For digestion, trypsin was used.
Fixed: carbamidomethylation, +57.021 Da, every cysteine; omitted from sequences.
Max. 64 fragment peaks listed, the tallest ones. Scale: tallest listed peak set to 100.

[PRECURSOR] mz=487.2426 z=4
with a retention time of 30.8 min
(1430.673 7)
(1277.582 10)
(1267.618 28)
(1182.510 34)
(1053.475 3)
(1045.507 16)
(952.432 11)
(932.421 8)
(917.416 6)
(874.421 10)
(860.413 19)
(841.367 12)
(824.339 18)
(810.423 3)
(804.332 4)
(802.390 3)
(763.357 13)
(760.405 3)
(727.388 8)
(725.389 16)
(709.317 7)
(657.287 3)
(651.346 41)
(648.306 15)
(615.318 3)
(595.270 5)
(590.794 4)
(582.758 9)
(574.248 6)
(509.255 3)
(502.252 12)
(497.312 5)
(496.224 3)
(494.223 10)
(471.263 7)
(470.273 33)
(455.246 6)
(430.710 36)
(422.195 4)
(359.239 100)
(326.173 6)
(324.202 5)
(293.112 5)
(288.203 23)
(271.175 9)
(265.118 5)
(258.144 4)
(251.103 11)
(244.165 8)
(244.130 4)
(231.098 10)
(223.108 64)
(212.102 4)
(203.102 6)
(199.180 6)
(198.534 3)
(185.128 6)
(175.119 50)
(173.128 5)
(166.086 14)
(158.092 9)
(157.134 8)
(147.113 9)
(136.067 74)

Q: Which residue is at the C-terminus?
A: That is arginine (R).

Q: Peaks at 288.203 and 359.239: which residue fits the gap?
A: Peak-to-peak difference 71.036; matches alanine (A), residue mass 71.037.

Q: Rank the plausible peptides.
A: SYKDTNDKTELYEALR
Probability: 99%

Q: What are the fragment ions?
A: {"int AL-CO": 157.134, "y1-NH3": 158.092, "y1": 175.119, "int AL": 185.128, "int TE-CO": 203.102, "a2": 223.108, "int TE": 231.098, "int KD": 244.130, "b2": 251.103, "int YE-CO": 265.118, "y2-NH3": 271.175, "y2": 288.203, "int YE": 293.112, "y5 2+": 326.173, "y3": 359.239, "y4-H2O": 470.273, "y4-NH3": 471.263, "b4": 494.223, "b10-H2O 2+": 582.758, "b5": 595.270, "b11 2+": 648.306, "y5": 651.346, "b6": 709.317, "b7": 824.339, "b8": 952.432, "b9": 1053.475, "b10": 1182.510, "b11-H2O": 1277.582}